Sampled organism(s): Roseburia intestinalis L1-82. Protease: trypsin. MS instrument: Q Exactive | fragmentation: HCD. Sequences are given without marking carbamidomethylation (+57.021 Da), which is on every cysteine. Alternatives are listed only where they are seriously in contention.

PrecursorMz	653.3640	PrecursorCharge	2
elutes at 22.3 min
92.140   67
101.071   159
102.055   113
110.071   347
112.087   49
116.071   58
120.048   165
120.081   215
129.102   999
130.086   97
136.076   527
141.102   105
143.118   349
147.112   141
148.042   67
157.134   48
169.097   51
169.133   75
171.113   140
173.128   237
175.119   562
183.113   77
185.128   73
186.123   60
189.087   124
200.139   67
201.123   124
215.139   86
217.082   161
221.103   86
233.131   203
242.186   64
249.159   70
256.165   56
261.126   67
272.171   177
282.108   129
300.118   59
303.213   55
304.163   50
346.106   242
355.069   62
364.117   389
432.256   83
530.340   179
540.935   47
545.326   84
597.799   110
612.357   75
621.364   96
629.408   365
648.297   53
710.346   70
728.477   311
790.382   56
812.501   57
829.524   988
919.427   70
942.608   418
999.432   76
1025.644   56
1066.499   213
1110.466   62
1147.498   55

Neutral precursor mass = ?
The calculation (m/z − 1.00728) × 2 returns 1304.713 Da.

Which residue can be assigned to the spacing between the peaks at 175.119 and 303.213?
Difference 128.094, in line with lysine (K) (residue mass 128.095).

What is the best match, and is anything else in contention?
DTM(+15.99)ITVVNLKR
Estimated probability: 99%

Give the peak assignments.
112.09 → Imm-R-17
175.12 → y(1)
189.09 → a(2)
217.08 → b(2)
300.12 → b(3)-64
303.21 → y(2)
346.11 → b(3)-18
364.12 → b(3)
530.34 → y(4)
545.33 → y(9)(2+)
621.36 → p-64(2+)
629.41 → y(5)
728.48 → y(6)
812.50 → y(7)-17
829.52 → y(7)
942.61 → y(8)
1025.64 → y(9)-64

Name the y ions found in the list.
y1, y2, y4, y5, y6, y7, y8 and y9.

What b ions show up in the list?
b2 and b3.

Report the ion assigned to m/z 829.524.
Peak at m/z 829.524, assigned y(7): the last 7 residues (TVVNLKR), charge 1+.

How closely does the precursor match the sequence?
m/z (calc) = 653.3634; error = +0.9 ppm.